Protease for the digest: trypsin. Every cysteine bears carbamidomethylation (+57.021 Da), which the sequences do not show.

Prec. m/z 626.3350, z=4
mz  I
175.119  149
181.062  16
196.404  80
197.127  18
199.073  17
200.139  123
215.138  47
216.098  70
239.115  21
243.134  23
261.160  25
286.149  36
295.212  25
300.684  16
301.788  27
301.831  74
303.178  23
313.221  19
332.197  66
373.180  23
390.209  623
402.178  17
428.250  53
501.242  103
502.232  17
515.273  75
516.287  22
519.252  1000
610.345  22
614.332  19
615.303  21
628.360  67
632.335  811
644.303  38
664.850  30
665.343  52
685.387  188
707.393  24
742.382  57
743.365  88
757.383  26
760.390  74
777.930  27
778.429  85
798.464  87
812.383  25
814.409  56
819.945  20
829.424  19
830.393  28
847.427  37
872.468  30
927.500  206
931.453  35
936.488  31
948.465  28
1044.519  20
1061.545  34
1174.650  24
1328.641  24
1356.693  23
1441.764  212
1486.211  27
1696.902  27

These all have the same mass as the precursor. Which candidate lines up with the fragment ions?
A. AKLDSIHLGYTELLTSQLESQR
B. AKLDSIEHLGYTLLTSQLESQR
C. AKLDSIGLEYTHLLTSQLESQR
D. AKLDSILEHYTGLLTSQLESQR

Candidate C. In terms of matched b and y ions, the counts are 18 for A, 19 for B, 21 for C and 18 for D.

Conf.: high
Fragment ions:
  519.252 y4
  632.335 y5
  390.209 y3
  1441.764 b13
  927.500 b9
  685.387 b7
  175.119 y1
  200.139 b2
  501.242 y4-H2O
  743.365 y6-NH3
  798.464 b8
  515.273 b5
  760.390 y6
  216.098 int. SQ
  628.360 b6
  742.382 y6-H2O
  428.250 b4
  215.138 int. LT
  847.427 y7
  286.149 y2-NH3
  931.453 y8-NH3
  1061.545 y9
  664.850 b12(2+)
  830.393 y7-NH3
  948.465 y8
  777.930 b14(2+)
  295.212 b3-H2O
  1174.650 y10
  373.180 y3-NH3
  303.178 y2
  243.134 int. LE
  610.345 b6-H2O
  615.303 y5-NH3
  239.115 int. TH
  1044.519 y9-NH3
  819.945 b15-NH3(2+)
  313.221 b3
  614.332 y5-H2O
  829.424 y7-H2O
  197.127 int. LT-H2O
  402.178 int. YTH
  502.232 y4-NH3